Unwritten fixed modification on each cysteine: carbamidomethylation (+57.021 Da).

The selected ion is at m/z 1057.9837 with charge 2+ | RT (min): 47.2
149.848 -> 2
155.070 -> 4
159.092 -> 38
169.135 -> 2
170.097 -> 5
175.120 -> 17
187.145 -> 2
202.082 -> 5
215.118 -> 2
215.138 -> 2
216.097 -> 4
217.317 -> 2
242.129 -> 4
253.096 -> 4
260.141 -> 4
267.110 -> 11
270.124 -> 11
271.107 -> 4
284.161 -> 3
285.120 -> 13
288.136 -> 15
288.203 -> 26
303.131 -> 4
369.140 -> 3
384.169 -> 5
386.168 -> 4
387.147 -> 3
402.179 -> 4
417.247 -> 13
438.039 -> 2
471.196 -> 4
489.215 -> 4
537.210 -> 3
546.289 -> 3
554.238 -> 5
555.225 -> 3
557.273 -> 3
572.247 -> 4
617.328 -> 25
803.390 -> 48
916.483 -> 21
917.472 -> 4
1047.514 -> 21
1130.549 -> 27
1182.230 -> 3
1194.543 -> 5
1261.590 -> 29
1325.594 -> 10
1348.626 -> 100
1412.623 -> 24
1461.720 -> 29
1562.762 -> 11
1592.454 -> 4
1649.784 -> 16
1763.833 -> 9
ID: WTNSTISMM[Oxidation]MLGEAEEIR (fairly high); or WTNSTISM[Oxidation]MMLGEAEEIR (very low)
Modifications: oxidation on M9 | Chemical formula: C88H143N23O31S3 | Calculated monoisotopic mass: 2113.9482 Da | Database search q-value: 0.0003 | Residues whose order the peaks leave open: W1-T2, T5-I6, G12-E13
Assignments under the best match:
149.848 -> 2 <none>
155.070 -> 4 <none>
159.092 -> 38 <imm(W)>
169.135 -> 2 <none>
170.097 -> 5 <none>
175.120 -> 17 <y1>
187.145 -> 2 <int TI-CO>
202.082 -> 5 <int NS>
215.118 -> 2 <none>
215.138 -> 2 <int TI>
216.097 -> 4 <int TN>
217.317 -> 2 <none>
242.129 -> 4 <none>
253.096 -> 4 <none>
260.141 -> 4 <a2>
267.110 -> 11 <none>
270.124 -> 11 <b2-H2O>
271.107 -> 4 <none>
284.161 -> 3 <none>
285.120 -> 13 <int TNS-H2O>
288.136 -> 15 <b2>
288.203 -> 26 <y2>
303.131 -> 4 <int TNS>
369.140 -> 3 <none>
384.169 -> 5 <b3-H2O>
386.168 -> 4 <none>
387.147 -> 3 <none>
402.179 -> 4 <b3>
417.247 -> 13 <y3>
438.039 -> 2 <none>
471.196 -> 4 <b4-H2O>
489.215 -> 4 <b4>
537.210 -> 3 <none>
546.289 -> 3 <y4>
554.238 -> 5 <none>
555.225 -> 3 <none>
557.273 -> 3 <none>
572.247 -> 4 <b5-H2O>
617.328 -> 25 <y5>
803.390 -> 48 <y7>
916.483 -> 21 <y8>
917.472 -> 4 <none>
1047.514 -> 21 <y9>
1130.549 -> 27 <y10-CH4SO>
1182.230 -> 3 <none>
1194.543 -> 5 <y10>
1261.590 -> 29 <y11-CH4SO>
1325.594 -> 10 <y11>
1348.626 -> 100 <y12-CH4SO>
1412.623 -> 24 <y12>
1461.720 -> 29 <y13-CH4SO>
1562.762 -> 11 <y14-CH4SO>
1592.454 -> 4 <none>
1649.784 -> 16 <y15-CH4SO>
1763.833 -> 9 <y16-CH4SO>

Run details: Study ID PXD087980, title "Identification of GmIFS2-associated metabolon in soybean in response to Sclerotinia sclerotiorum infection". Species: Glycine max. The enzyme used for digestion was trypsin. MS/MS acquired on Q Exactive.